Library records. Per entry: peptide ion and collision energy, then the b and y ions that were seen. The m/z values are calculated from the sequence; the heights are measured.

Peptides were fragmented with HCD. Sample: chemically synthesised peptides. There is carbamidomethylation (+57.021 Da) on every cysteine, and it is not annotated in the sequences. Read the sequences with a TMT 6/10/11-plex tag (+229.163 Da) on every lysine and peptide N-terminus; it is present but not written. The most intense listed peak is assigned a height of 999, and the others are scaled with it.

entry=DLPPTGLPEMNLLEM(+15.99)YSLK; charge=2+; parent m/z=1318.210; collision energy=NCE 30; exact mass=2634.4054
# Ion m/z	Relative intensity	assignment
345.1971	673	b1
376.2757	368	y1
458.2812	999	b2
489.3598	95	y2
555.3340	242	b3
576.3918	147	y3
739.4551	105	y4
753.4344	105	b5
810.4559	189	b6
886.4905	74	y5
923.5400	558	b7
1015.5331	63	y6
1089.5730	515	y17(2+)
1128.6172	32	y7
1149.6353	53	b9
1280.6758	42	b10
1355.7443	42	y9
1394.7188	32	b11
1507.8027	53	b12
1620.8868	32	b13
1712.8800	126	y12
END

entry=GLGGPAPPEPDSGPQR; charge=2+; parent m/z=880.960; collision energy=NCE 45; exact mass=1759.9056
# Ion m/z	Relative intensity	assignment
175.1190	360	y1
287.1917	699	b1
303.1775	20	y2
400.2303	60	y3
400.2757	270	b2
457.2972	360	b3
514.3187	809	b4
544.2838	999	y5
611.3714	150	b5
659.3107	30	y6
682.4086	330	b6
756.3635	250	y7
885.4061	10	y8
982.4589	50	y9
1005.5566	10	b9
1079.5116	60	y10
1247.6014	10	y12
1361.6444	10	y14
END

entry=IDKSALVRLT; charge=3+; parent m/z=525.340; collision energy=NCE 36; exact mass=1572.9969
# Ion m/z	Relative intensity	assignment
120.0655	108	y1
233.1496	77	y2
343.2543	123	b1
389.2507	46	y3
408.2732	123	b3(2+)
451.7892	123	b4(2+)
458.2812	446	b2
487.3078	538	b5(2+)
488.3191	77	y4
543.8498	999	b6(2+)
558.8687	692	y8(2+)
593.3840	446	b7(2+)
601.4032	77	y5
616.3822	231	y9(2+)
672.4403	61	y6
759.4723	77	y7
END